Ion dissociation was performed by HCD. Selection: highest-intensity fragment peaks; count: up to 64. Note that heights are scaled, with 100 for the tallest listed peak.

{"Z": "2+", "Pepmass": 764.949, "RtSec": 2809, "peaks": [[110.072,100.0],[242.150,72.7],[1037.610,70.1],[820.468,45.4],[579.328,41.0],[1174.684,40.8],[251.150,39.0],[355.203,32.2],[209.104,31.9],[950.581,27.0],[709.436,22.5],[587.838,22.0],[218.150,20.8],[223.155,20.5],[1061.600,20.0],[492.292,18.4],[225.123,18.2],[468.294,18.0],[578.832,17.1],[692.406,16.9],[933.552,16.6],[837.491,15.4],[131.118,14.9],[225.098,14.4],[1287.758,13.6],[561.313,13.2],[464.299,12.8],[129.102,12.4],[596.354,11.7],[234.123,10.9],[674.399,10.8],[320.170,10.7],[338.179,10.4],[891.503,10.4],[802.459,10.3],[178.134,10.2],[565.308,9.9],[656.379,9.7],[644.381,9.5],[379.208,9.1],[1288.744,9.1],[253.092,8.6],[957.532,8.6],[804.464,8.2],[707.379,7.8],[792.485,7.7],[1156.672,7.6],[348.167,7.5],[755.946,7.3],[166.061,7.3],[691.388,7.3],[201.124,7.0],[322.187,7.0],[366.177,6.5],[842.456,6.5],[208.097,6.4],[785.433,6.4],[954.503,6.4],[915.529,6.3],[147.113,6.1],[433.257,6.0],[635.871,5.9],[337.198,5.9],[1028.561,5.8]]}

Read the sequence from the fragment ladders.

The neutral mass calculated from the precursor m/z 764.949 and charge 2+ is 1527.883 Da.

y series, C-terminal residue first, counted from water plus a proton (19.018):
y1 147.113: +128.095 = K
y2 218.150: +71.037 = A
y4 468.294: +250.144 = a gap (could be H + L/I, in either order)
y5 596.354: +128.060 = Q
y6 709.436: +113.082 = L/I
y7 837.491: +128.055 = Q
y8 950.581: +113.090 = L/I
y9 1037.610: +87.029 = S
y11 1287.758: +250.148 = a gap (could be H + L/I, in either order)
Mass difference, last y ion to MH+: 241.13 = a gap (could be L/I + Q, in either order)

Starting from a proton (1.007), the b series reads from the N-terminus:
b2 242.150: +241.143 = a gap (could be L/I + Q, in either order)
b4 492.292: +250.142 = a gap (could be H + L/I, in either order)
b5 579.328: +87.036 = S
b6 692.406: +113.078 = L/I
b7 820.468: +128.062 = Q
b8 933.552: +113.084 = L/I
b9 1061.600: +128.048 = Q
b10 1174.684: +113.084 = L/I
From: last b ion; to: whole peptide (MH+ - H2O); difference: 336.20 = an unresolved gap

b 1174.684 plus y 218.150 differs from the neutral mass plus two protons by 137.06 = H

Result: [gap 241.143][gap 250.142]SLQLQLHAK, incomplete where a mass is shown. I and L are not distinguished.

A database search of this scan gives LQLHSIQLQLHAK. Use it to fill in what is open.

- LQ: calculated 241.143, observed 241.143
- LH: calculated 250.143, observed 250.142
Its calculated mass is 1527.889 Da, and the precursor gives 1527.883.

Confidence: confident, 99%
Ion assignments: imm(H) at 110.072; y1-H2O at 129.102; y1 at 147.113; y2-NH3 at 201.124; int. HA at 209.104; y2 at 218.150; int. LH-CO at 223.155; int. HS at 225.098; b2-NH3 at 225.123; b2 at 242.150; int. LH at 251.150; int. LHA at 322.187; y3-H2O at 337.198; y3-NH3 at 338.179; int. QLH at 379.208; a4 at 464.299; y4 at 468.294; b4 at 492.292; b5-H2O at 561.313; y10-H2O 2+ at 578.832; b5 at 579.328; y10 2+ at 587.838; y5 at 596.354; y11-NH3 2+ at 635.871; y11 2+ at 644.381; b11 2+ at 656.379; b6-H2O at 674.399; b6 at 692.406; y6 at 709.436; p-H2O 2+ at 755.946; b7-H2O at 802.459; b7 at 820.468; y7 at 837.491; b8 at 933.552; y8 at 950.581; y9 at 1037.610; b9 at 1061.600; b10-H2O at 1156.672; b10 at 1174.684; y11 at 1287.758